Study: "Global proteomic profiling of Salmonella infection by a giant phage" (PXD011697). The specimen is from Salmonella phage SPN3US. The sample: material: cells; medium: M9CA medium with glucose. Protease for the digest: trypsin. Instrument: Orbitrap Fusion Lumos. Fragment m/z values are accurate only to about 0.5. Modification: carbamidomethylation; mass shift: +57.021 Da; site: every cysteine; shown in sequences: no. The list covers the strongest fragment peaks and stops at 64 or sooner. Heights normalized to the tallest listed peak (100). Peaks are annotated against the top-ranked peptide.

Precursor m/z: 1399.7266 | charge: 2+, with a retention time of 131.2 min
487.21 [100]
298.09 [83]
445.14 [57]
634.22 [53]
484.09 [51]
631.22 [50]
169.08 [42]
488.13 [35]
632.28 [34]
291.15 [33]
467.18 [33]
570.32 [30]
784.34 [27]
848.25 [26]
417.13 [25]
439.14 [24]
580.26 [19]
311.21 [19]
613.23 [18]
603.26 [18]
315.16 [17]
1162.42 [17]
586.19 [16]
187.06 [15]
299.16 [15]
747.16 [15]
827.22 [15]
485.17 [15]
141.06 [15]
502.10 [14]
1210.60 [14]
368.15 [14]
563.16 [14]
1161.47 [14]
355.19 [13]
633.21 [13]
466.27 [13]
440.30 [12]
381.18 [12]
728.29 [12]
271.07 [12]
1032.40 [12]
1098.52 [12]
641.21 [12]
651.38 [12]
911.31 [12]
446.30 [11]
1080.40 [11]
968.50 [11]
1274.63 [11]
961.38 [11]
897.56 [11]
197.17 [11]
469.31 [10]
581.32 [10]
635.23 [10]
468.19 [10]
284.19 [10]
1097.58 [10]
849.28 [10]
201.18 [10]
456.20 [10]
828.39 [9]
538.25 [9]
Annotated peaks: 291.15 y3 +GSK | 487.21 y5 +PV | 634.22 y6 +M[+15.9949] | 848.25 y8 +TL | 961.38 y9 +L | 1032.40 y10 +A | 1161.47 y11 +E | 1274.63 y12 +I | 187.06 b2 +GE | 284.19 b3 +P | 355.19 b4 +A | 484.09 b5 +E | 631.22 b6 +F | 728.29 b7 +P | 827.22 b8 +V | 1097.58 b11 +NGV | 1210.60 b12 +I | 169.08 b2-H2O | 613.23 b6-H2O | 1080.40 b11-NH3 | 456.20 a5 | 603.26 a6 | 485.17 b5 13C | 488.13 y5 13C | 635.23 y6 13C | 828.39 b8 13C | 849.28 y8 13C
First choice: GEPAEFPVNGVIAGWIEALTLM[+15.9949]PVGSK (confidence 0.99)
PTMs: oxidation on M22
Monoisotopic mass: 2797.4361 Da
Error: +0.9 ppm
Intensity explained: 48%
Bonds covered: 17 of 26
Order not shown by the fragments: G1-E2, N9-V11, A13-W15, T20-L21, P23-V24, G25-K27